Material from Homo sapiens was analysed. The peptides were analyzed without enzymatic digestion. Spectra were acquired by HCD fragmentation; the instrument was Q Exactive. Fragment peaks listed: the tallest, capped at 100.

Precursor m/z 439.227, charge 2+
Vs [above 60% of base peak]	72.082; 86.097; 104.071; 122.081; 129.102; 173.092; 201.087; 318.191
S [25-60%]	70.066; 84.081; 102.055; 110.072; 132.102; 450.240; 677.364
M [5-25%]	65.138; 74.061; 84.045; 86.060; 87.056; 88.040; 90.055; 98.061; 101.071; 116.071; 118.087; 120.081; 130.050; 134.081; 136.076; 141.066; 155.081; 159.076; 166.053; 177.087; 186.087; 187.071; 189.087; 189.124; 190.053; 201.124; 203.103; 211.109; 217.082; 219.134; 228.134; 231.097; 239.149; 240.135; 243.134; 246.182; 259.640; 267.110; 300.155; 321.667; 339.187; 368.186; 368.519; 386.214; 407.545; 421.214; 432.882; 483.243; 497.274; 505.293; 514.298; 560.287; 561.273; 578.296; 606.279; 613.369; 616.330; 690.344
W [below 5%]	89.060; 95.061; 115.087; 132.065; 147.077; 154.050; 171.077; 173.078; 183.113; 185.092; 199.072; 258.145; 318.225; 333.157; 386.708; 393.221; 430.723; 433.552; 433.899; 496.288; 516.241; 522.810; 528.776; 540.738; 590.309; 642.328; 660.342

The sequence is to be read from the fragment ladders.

The neutral mass calculated from the precursor m/z 439.227 and charge 2+ is 876.439 Da.

y series, C-terminal residue first, counted from water plus a proton (19.018):
y1 118.087: +99.069 = V
y2 246.182: +128.095 = K
y3 393.221: +147.039 = M(+15.99)
y4 450.240: +57.019 = G
y5 578.296: +128.056 = Q
y6 677.364: +99.068 = V
MH+ minus the last y ion: 200.08 = a gap (could be A + E, in either order)

Reading the b ions from the N-terminus, with a proton (1.007) as the start:
b2 201.087: +200.080 = a gap (could be A + E, or C + P, in either order)
b3 300.155: +99.068 = V

Combined: {200.080}VQGM(+15.99)KV. These steps give only the mass of each gap.

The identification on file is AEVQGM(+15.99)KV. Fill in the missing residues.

- AE: calculated 200.080, observed 200.080
Its calculated mass is 876.438 Da, and the precursor gives 876.439.

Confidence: very strong, 99%
Peak annotations: 201.087 (b2), 72.082 (imm. V), 173.092 (a2), 84.081 (imm. K-NH3), 677.364 (y6), 450.240 (y4), 102.055 (imm. E), 561.273 (y5-NH3), 84.045 (imm. E-H2O), 578.296 (y5), 613.369 (y6-CH4SO), 339.187 (y6^2), 101.071 (imm. Q), 246.182 (y2), 118.087 (y1), 514.298 (y5-CH4SO), 300.155 (b3), 393.221 (y3), 660.342 (y6-NH3), 333.157 (int GM(+15.99)K)